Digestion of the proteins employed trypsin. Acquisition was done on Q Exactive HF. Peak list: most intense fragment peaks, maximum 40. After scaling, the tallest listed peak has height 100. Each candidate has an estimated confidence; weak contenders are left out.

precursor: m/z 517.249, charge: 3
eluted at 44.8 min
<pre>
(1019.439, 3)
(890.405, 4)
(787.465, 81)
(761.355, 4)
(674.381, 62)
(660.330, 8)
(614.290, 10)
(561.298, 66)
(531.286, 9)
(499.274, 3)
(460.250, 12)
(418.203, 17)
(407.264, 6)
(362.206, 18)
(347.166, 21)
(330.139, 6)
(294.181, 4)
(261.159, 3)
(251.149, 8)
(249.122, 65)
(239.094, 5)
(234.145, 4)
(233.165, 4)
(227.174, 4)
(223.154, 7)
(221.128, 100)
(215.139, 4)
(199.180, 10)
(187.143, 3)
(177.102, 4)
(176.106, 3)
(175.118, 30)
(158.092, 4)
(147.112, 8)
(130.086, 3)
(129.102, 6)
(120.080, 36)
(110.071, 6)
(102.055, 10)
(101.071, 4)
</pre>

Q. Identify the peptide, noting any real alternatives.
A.
* HIFTDFEELAGDR, probability 99%

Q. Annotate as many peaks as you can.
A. 102.06 immonium E, 110.07 immonium H, 120.08 immonium F, 158.09 y1-NH3, 175.12 y1, 223.15 a2, 251.15 b2, 330.14 y3-NH3, 347.17 y3, 362.21 internal IFT, 418.20 y4, 531.29 y5, 614.29 b5, 660.33 y6, 761.36 b6, 890.41 b7, 1019.44 b8

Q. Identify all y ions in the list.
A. y1, y3, y4, y5 and y6.

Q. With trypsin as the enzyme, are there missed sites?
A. No.